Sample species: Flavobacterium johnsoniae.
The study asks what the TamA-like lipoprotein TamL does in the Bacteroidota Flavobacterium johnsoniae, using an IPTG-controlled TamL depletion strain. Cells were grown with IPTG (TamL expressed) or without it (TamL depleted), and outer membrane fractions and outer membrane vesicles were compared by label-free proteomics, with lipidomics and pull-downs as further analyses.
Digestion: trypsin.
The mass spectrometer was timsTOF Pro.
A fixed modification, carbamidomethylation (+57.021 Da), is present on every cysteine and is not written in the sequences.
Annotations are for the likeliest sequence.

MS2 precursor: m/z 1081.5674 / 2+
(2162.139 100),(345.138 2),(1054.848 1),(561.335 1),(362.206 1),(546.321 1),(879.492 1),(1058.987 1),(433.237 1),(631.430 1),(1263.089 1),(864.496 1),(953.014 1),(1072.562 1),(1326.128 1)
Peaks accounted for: 2162.139 precursor, 546.321 b5, 879.492 b8, 433.237 y4, 1072.562 precursor-H2O++
Suggested sequence: IVVSFIGYKTETIDYTGQK
Assignment confidence: weak, 60%
Close rivals: none